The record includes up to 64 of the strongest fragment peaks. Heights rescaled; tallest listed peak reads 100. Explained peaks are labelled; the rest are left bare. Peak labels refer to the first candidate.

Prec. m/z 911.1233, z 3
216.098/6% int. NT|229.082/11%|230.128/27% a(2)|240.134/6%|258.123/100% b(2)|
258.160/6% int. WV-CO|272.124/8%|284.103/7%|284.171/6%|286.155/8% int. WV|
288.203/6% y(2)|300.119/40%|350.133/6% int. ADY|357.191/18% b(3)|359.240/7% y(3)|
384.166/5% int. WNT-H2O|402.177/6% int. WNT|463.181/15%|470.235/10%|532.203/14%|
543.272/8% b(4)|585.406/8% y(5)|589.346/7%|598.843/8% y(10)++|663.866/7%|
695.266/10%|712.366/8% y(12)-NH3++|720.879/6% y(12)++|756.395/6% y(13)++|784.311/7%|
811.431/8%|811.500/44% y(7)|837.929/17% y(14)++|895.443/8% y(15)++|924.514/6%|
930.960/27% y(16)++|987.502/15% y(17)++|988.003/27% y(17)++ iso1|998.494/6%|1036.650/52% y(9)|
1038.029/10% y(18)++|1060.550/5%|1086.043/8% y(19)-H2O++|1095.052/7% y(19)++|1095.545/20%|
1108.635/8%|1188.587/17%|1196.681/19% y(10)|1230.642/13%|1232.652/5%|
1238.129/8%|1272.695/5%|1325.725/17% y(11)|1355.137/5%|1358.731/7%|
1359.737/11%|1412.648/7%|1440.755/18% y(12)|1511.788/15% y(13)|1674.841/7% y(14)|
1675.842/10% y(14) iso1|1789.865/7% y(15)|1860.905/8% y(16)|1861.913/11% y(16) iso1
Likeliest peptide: AWVWNTLADYADEC(+57.02)PKPELLAIR
Estimated probability: 99%
PTMs: carbamidomethylation on C14; Elemental formula: C125H187N31O36S; Theoretical neutral mass: 2730.3476 Da; Precursor error: +0.2 ppm; Matched intensity: 67%; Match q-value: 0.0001; Taxon: Sparus aurata

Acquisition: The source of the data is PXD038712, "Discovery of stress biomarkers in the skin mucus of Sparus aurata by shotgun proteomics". Sample species: Sparus aurata. The sample: material: skin mucus; treatment: hypoxia. Proteins were digested with trypsin. Spectra were acquired on Q Exactive.